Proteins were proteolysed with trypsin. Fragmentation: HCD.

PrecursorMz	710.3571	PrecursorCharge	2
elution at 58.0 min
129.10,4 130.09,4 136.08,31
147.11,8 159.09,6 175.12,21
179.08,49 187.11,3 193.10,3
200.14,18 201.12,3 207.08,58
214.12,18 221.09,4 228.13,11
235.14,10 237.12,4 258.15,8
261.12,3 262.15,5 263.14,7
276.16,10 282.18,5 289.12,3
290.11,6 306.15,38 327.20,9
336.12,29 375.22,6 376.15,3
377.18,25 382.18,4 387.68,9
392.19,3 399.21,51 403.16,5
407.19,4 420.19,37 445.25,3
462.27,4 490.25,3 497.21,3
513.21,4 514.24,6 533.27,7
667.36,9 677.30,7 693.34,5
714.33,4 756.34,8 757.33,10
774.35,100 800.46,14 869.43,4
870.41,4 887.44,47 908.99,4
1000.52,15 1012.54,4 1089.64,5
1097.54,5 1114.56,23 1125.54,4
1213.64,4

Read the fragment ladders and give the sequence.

Neutral precursor mass: 1418.700 Da, from m/z 710.3571 at charge 2+.

For the y series, read from the C-terminus and start from water plus a proton (19.018):
y1 175.12: +156.10 = R
y2 262.15: +87.03 = S
y3 399.21: +137.06 = H
y4 514.24: +115.03 = D
y5 677.30: +163.06 = Y
y6 774.35: +97.05 = P
y7 887.44: +113.09 = L/I
y8 1000.52: +113.08 = L/I
y9 1114.56: +114.04 = N
y10 1213.64: +99.08 = V
Last y ion to whole peptide (MH+): 206.07 = Y with the terminal +43.01

Starting from a proton (1.007), the b series reads from the N-terminus:
b1 207.08: +206.07 = Y with the terminal +43.01
b2 306.15: +99.07 = V
b3 420.19: +114.04 = N
b4 533.27: +113.08 = L/I

Result: (carb)-YVNILPYDHSR, 1418.694 Da (calculated). The masses do not tell L from I, so that choice is not read from the ladders.

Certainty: 0.99
Fragment matches: 774.35: y6, 207.08: b1, 399.21: y3, 179.08: a1, 887.44: y7, 306.15: b2, 420.19: b3, 136.08: Y immonium, 1114.56: y9, 175.12: y1, 214.12: int VN, 200.14: int NI-28, 1000.52: y8, 228.13: int NI, 757.33: y6-17, 387.68: y6^2, 327.20: int VNI, 756.34: y6-18, 677.30: y5, 533.27: b4, 514.24: y4, 1097.54: y9-17, 262.15: y2, 403.16: b3-17, 513.21: int PYDH, 870.41: y7-17, 869.43: y7-18, 382.18: y3-17, 1213.64: y10, 261.12: int PY, 392.19: a3, 376.15: int PYD, 497.21: y4-17